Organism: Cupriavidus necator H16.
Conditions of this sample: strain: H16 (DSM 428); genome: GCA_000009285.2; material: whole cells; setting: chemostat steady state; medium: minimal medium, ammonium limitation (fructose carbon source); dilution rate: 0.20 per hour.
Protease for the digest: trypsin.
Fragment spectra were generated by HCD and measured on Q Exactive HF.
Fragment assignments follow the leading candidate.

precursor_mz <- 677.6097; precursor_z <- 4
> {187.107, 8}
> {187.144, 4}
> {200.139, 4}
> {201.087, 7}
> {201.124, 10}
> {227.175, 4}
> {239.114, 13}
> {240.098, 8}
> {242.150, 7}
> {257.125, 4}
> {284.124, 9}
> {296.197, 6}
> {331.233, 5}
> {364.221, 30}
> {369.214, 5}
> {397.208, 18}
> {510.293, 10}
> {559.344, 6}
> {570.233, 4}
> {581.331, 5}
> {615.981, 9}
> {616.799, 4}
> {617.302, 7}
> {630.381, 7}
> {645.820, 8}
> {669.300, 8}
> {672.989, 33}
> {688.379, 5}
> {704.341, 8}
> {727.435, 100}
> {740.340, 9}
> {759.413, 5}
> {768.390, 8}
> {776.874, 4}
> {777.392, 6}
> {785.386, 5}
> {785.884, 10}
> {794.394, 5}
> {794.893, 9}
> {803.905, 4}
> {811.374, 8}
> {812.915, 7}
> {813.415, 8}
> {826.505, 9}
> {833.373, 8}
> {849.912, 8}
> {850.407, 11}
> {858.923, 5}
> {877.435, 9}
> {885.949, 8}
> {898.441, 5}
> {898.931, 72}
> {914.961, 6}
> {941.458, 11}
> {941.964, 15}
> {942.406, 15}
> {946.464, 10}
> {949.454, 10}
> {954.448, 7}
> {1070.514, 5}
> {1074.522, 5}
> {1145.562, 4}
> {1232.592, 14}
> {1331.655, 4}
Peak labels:
* 331.233 = y3
* 559.344 = y5
* 630.381 = y6
* 727.435 = y7
* 364.221 = y7(2+)
* 826.505 = y8
* 570.233 = b5
* 669.300 = b6
* 740.340 = b7
* 811.374 = b8
* 942.406 = b9
* 1070.514 = b10
* 777.392 = b15(2+)
* 812.915 = b16(2+)
* 877.435 = b17(2+)
* 941.458 = b18(2+)
* 200.139 = y2-H2O
* 201.124 = y2-NH3
* 768.390 = b15-H2O(2+)
* 803.905 = b16-H2O(2+)
* 187.107 = a2
* 242.150 = internal VAA
* 284.124 = internal PAD
* 397.208 = internal PADL
* 510.293 = internal PADLI
* 581.331 = internal PADLIA
* 813.415 = b16(2+) M+1
* 941.964 = b18(2+) M+1
First choice: DVAM[Oxidation]HVAAMKPVSLSAEQVPADLIAK - almost certain, 99%
Mods: oxidation on M4
Formula: C118H199N31O37S2
Precursor mass error: +0.5 ppm
Bond coverage: 14 of 25
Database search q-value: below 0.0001
Protein match: Elongation factor Ts (tsf, Q0KA17)
Location: 174-199
Species: Cupriavidus necator